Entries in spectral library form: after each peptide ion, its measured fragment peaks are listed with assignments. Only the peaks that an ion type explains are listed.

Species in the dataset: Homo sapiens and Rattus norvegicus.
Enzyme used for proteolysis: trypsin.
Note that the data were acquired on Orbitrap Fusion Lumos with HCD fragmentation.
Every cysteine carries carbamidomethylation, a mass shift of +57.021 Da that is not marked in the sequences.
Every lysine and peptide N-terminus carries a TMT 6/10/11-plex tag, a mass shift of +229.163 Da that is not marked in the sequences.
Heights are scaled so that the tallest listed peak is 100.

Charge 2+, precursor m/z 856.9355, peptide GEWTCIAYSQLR
101.072=8 [imm. Q]|112.088=7 [imm. R-NH3]|133.044=19 [imm. C(cam)]|136.077=35 [imm. Y]|158.093=24 [y1-NH3]|159.093=13 [imm. W]|175.120=64 [y1]|207.114=8 [internal AY-CO]
216.099=22 [internal SQ]|230.172=100 [whole tag]|235.109=8 [internal AY]|246.129=11 [internal CI-CO]|259.198=14 [a1]|262.088=11 [internal TC]|271.179=19 [y2-NH3]|274.124=9 [internal CI]
287.193=27 [b1]|288.206=11 [y2]|329.185=7 [internal SQL]|345.162=13 [internal CIA]|375.172=9 [internal TCI]|388.242=47 [a2]|416.237=64 [b2]|446.210=8 [internal TCIA]
503.297=11 [y4]|574.324=17 [a3]|602.318=30 [b3]|666.361=7 [y5]|675.370=9 [a4]|685.356=15 [b4-H2O]|703.366=31 [b4]|737.399=20 [y6]
835.402=34 [a5]|845.386=7 [b5-H2O]|850.483=12 [y7]|863.398=70 [b5]|948.487=15 [a6]|976.483=31 [b6]|1010.516=17 [y8]|1047.521=42 [b7]
1111.564=17 [y9]|1210.584=7 [b8]|1297.643=23 [y10]
Probability: 99%

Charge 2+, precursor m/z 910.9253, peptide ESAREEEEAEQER
102.056=18 [imm. E]|112.088=11 [imm. R-NH3]|158.093=30 [y1-NH3]|175.120=100 [y1]|230.172=43 [whole tag]|241.083=14 [internal EE-H2O]|259.095=16 [internal EE]|304.164=11 [y2]
331.220=20 [a1]|359.215=29 [b1]|415.196=11 [y3-NH3]|432.223=36 [y3]|446.247=19 [b2]|517.287=12 [b3]|530.764=10 [b7++]|595.286=13 [b8++]
630.804=11 [b9++]|632.304=32 [y5]|656.361=10 [b4-NH3]|673.389=9 [b4]|695.325=11 [b10++]|731.829=19 [y12++]|761.346=18 [y6]|785.405=13 [b5-NH3]
901.926=9 [parent-H2O++]|902.421=44 [parent-NH3++]|902.921=64 [parent-NH3++ isotope]|914.449=10 [b6-NH3]|1019.433=12 [y8]|1032.522=11 [a7]|1043.495=18 [b7-NH3]|1060.518=9 [b7]
1148.477=19 [y9]|1161.566=13 [a8]|1172.540=12 [b8-NH3]|1189.558=13 [b8]
Probability: 99%

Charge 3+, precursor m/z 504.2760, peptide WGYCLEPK
102.056=9 [imm. E]|133.044=20 [imm. C(cam)]|136.077=17 [imm. Y]|230.172=48 [whole tag]|237.170=15 [y2++]|243.136=3 [internal LE]|376.278=48 [y1]|388.257=3 [a1]
416.253=10 [b1]|473.275=37 [b2]|473.332=100 [y2]|584.365=8 [y3-H2O]|602.375=3 [y3]|608.344=21 [a3]|636.339=44 [b3]|768.376=24 [a4]
796.371=36 [b4]|881.461=6 [a5]|909.456=5 [b5]
Probability: 99%

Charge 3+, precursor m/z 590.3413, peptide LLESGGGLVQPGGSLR
101.072=5 [imm. Q]|102.056=3 [imm. E]|158.094=3 [y1-NH3]|175.120=17 [y1]|212.104=5 [internal PGG]|228.136=6 [internal VQ]|230.172=46 [whole tag]|271.179=3 [y2-NH3]
288.205=3 [y2]|293.671=11 [y6++]|299.137=5 [internal PGGS]|315.261=5 [a1]|343.257=13 [b1]|348.695=8 [y7-H2O++]|432.259=5 [y4]|456.341=14 [b2]
489.281=24 [y5]|569.307=9 [y6-NH3]|585.385=19 [b3]|586.335=83 [y6]|654.407=3 [b4-H2O]|672.418=7 [b4]|696.383=6 [y7-H2O]|697.367=13 [y7-NH3]
711.429=4 [b5-H2O]|714.394=21 [y7]|729.442=5 [b5]|786.461=14 [b6]|813.464=15 [y8]|815.488=10 [a7]|843.483=100 [b7]|928.573=18 [a8]
956.568=35 [b8]|1055.638=6 [b9]
Probability: 99%

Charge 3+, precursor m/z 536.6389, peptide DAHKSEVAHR
110.072=60 [imm. H]|112.088=6 [imm. R-NH3]|158.094=15 [y1-NH3]|175.120=100 [y1]|181.110=6 [internal AH-CO]|209.105=13 [internal AH]|230.172=38 [whole tag]|295.153=17 [y2-NH3]
312.180=10 [y2]|345.199=39 [b1]|366.191=5 [y3-NH3]|383.218=9 [y3]|388.242=11 [a2]|416.237=20 [b2]|455.782=11 [b4++]|482.287=21 [y4]
525.302=8 [a3]|528.314=9 [y7++]|553.297=14 [b3]|554.814=6 [b6-H2O++]|563.820=60 [b6++]|596.845=10 [y8++]|611.331=6 [y5]|613.355=36 [b7++]
632.364=29 [y9++]|648.874=28 [b8++]|698.362=22 [y6]|1109.599=8 [b6-NH3]
Probability: 99%

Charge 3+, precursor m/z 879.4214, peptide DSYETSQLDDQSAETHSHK
101.071=10 [imm. Q]|110.072=37 [imm. H]|136.077=9 [imm. Y]|216.099=14 [internal SQ]|225.100=11 [internal HS]|230.172=100 [whole tag]|231.063=7 [internal DD]|239.115=8 [internal TH]
344.148=8 [internal LDD]|345.199=29 [b1]|369.219=11 [y4++]|376.278=69 [y1]|432.232=22 [b2]|513.338=59 [y2]|567.300=14 [a3]|582.360=9 [y3-H2O]
595.297=39 [b3]|600.370=67 [y3]|696.344=19 [a4]|724.340=63 [b4]|737.430=18 [y4]|797.394=13 [a5]|807.377=17 [b5-H2O]|825.388=30 [b5]
838.476=16 [y5]|884.425=9 [a6]|894.410=17 [b6-H2O]|912.420=26 [b6]|967.520=8 [y6]|1012.485=10 [y16-H2O++]|1022.470=14 [b7-H2O]|1040.481=30 [b7]
1125.588=8 [y8]|1153.566=10 [b8]|1268.593=13 [b9]|1383.613=14 [b10]
Probability: 99%